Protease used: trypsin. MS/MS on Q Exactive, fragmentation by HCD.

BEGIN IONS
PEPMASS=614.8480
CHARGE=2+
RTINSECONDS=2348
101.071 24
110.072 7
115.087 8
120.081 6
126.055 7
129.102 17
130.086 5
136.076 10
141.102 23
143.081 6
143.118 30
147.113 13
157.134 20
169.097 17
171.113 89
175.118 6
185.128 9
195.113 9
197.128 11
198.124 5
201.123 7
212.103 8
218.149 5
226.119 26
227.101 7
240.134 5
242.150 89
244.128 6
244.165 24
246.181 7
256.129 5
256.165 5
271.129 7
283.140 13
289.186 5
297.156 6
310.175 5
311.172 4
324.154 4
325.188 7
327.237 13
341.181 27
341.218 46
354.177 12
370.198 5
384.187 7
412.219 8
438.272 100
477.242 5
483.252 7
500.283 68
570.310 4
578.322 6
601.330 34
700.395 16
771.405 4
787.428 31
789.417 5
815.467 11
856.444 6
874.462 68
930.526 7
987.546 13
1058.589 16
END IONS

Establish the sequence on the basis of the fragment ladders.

The precursor appears at m/z 614.8480 with charge 2+; its neutral mass is 1227.681 Da.

y fragments, read from the C-terminus, starting with one water and one proton (19.018):
y1 147.113: +128.095 = K
y2 218.149: +71.036 = A
y3 289.186: +71.037 = A
y5 500.283: +211.097 = a mass that would fit N + P
y6 601.330: +101.047 = T
y7 700.395: +99.065 = V
y8 787.428: +87.033 = S
y9 874.462: +87.034 = S
y10 987.546: +113.084 = L/I
y11 1058.589: +71.043 = A
From the last y ion up to MH+: 170.10 = a mass that would fit A + V, or G + L/I

b series, N-terminal residue first, counted from a proton (1.007):
b2 171.113: +170.106 = a mass that would fit A + V, or G + L/I
b3 242.150: +71.037 = A

Partial sequence: {170.106}ALSSVT{211.097}AAK. Any L could be I.

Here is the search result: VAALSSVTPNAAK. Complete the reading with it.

Gap 170.106 -> VA (170.106)
Gap 211.097 -> PN (211.096)
Its calculated mass is 1227.682 Da, and the precursor gives 1227.681.

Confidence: 0.99
Annotated peaks: int(AA-CO) at 115.09 | y1-H2O at 129.10 | y1-NH3 at 130.09 | int(AA) at 143.08 | a2 at 143.12 | y1 at 147.11 | int(AL-CO) at 157.13 | b2 at 171.11 | int(AL) at 185.13 | y2-NH3 at 201.12 | int(PN) at 212.10 | y2 at 218.15 | b3 at 242.15 | int(AAL) at 256.17 | int(PNA) at 283.14 | y3 at 289.19 | int(PNAA) at 354.18 | int(TPNA) at 384.19 | int(VTPN) at 412.22 | y5-NH3 at 483.25 | y5 at 500.28 | y6 at 601.33 | y7 at 700.40 | y8 at 787.43 | y9-H2O at 856.44 | y9 at 874.46 | y10 at 987.55 | y11 at 1058.59